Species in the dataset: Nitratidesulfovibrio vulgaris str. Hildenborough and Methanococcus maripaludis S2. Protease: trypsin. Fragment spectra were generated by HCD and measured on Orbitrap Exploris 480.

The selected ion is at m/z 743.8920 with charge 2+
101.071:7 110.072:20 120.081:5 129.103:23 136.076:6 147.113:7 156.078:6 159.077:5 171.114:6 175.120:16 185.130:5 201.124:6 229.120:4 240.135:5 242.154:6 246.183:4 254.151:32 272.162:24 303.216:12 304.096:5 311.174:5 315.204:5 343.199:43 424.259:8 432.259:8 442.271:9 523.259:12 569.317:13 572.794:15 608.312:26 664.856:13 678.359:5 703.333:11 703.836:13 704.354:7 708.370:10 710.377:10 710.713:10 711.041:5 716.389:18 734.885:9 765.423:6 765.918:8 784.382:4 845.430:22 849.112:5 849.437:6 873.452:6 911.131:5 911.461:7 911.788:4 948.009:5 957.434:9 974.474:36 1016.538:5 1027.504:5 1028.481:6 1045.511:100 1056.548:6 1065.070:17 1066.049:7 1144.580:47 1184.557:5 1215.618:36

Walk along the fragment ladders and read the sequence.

The neutral mass calculated from the precursor m/z 743.8920 and charge 2+ is 1485.769 Da.

Stepping through the y ions from the C-terminus, beginning from water plus a proton (19.018):
y1 175.120: +156.102 = R
y2 303.216: +128.096 = K
y3 432.259: +129.043 = E
y4 569.317: +137.058 = H
y5 716.389: +147.072 = F
y6 845.430: +129.041 = E
y7 974.474: +129.044 = E
y8 1045.511: +71.037 = A
y9 1144.580: +99.069 = V
y10 1215.618: +71.038 = A
Last y ion to whole peptide (MH+): 271.16 = a gap, left open

b series, read from the N-terminus, beginning at a proton (1.007):
b2 159.077: +158.070 = a gap that could be A + S, or G + T
b3 272.162: +113.085 = L/I
b4 343.199: +71.037 = A
b5 442.271: +99.072 = V
b? 1184.557: +742.286 = a gap, left open
From the final b ion to the whole peptide (MH+ minus water): 284.21 = a gap that could be K + R

So far the sequence reads <158.070>LAVAEEFHEKR, with masses in place of the unread parts. Each L may be isoleucine.

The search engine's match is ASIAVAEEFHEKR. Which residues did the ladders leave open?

The gap of 158.070 is AS, calculated 158.069.
The whole peptide comes to 1485.758 Da, against 1485.769 measured.

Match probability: 99%
Interpreted peaks: imm(H) (110.072); imm(F) (120.081); b2 (159.077); internal AV (171.114); y1 (175.120); internal IA (185.130); internal SI (201.124); b3-H2O (254.151); b3 (272.162); y2 (303.216); a4 (315.204); b4 (343.199); b5-H2O (424.259); y3 (432.259); b5 (442.271); y8^2+ (523.259); y4 (569.317); y9^2+ (572.794); y10^2+ (608.312); y11^2+ (664.856); y12^2+ (708.370); y5 (716.389); prec-H2O^2+ (734.885); y6 (845.430); y7 (974.474); y8-H2O (1027.504); y8-NH3 (1028.481); y8 (1045.511); y9 (1144.580); b11 (1184.557); y10 (1215.618)